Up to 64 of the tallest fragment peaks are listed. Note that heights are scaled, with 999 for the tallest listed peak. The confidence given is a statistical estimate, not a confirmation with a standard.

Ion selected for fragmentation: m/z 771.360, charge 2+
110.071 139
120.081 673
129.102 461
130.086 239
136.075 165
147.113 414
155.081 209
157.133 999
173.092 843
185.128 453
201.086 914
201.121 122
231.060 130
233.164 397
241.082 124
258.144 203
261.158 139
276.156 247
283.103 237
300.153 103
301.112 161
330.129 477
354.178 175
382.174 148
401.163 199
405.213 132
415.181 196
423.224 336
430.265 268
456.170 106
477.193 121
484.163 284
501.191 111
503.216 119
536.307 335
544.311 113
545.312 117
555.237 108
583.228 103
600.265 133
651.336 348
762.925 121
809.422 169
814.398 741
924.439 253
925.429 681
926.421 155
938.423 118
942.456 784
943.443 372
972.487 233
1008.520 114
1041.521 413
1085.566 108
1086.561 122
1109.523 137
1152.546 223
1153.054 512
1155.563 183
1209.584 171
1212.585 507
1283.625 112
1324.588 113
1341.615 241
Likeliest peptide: AEEGNVQYDLFEK - 99%
Calculated monoisotopic mass: 1540.7046 Da
Matched intensity: 63%
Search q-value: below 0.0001
Protein match: ABM domain-containing protein (BATR1942_20645, A0ABM5M4A9)
Location: 31-43
Organism: Bacillus atrophaeus
Observed mass: 1540.705 Da
Order not fixed by the main ion series: A1-E2
Fragment matches: 201.086 b2, 173.092 a2, 942.456 y7, 814.398 y6, 925.429 y7-NH3, 120.081 immonium F, 1212.585 y10, 330.129 b3, 129.102 y1-H2O, 147.113 y1, 1041.521 y8, 233.164 LF-CO internal, 651.336 y5, 423.224 y3, 536.307 y4, 484.163 b5-NH3, 924.439 y7-H2O, 276.156 y2, 1341.615 y11, 130.086 y1-NH3, 283.103 EGN-H2O internal, 258.144 y2-H2O, 1155.563 y9, 136.075 immonium Y, 301.112 EGN internal, 261.158 LF internal, 600.265 b6, 405.213 y3-H2O, 1324.588 y11-NH3, 501.191 b5, 583.228 b6-NH3

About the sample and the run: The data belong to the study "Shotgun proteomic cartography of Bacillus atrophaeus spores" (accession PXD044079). Sampled organism(s): Bacillus atrophaeus ATCC 9372. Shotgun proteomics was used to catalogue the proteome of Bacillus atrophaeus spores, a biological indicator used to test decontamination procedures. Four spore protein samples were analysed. Conditions of this sample: strain: ATCC 9372; material: spores; extract: SDS-PAGE single band, trypsin digest. The digestion used trypsin. Mass spectrometer: Q Exactive HF.